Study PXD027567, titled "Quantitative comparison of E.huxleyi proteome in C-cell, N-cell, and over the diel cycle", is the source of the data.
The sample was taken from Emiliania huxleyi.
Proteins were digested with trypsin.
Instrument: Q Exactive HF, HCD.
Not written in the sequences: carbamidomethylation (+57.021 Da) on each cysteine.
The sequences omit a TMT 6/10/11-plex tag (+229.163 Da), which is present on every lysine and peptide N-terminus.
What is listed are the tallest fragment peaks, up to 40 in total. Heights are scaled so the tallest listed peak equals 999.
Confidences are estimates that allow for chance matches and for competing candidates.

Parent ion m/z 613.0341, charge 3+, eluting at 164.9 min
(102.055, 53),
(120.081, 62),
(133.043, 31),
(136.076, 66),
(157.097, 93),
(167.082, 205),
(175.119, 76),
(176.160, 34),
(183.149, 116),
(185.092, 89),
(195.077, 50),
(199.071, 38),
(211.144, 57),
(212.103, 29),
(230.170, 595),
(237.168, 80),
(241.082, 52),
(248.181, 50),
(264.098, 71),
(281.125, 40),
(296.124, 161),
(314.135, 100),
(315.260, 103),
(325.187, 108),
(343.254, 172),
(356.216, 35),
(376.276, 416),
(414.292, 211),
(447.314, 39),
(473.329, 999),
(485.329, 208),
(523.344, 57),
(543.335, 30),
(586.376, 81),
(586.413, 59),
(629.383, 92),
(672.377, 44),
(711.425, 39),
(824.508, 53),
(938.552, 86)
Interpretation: IAAEPLNPSELPK - 99%
Modifications: only the fixed ones; Theoretical neutral mass: 1836.0762 Da; Precursor mass error: +2.3 ppm; Backbone bonds with an ion: 9 of 12; Precursor neutral mass: 1836.080 Da; Order not fixed by the main ion series: E4-P5, P8-E10
Fragment annotation: 102.055: E immonium; 157.097: int. PS-CO; 167.082: int. PS-H2O; 183.149: int. PL-CO; 185.092: int. PS; 211.144: int. PL; 212.103: int. NP; 230.170: cleaved tag; 237.168: y2++; 296.124: int. PSE-H2O; 314.135: int. PSE; 315.260: a1+; 325.187: int. PLN; 343.254: b1+; 376.276: y1+; 414.292: b2+; 473.329: y2+; 485.329: b3+; 586.413: y3+; 711.425: b5+; 824.508: b6+; 938.552: b7+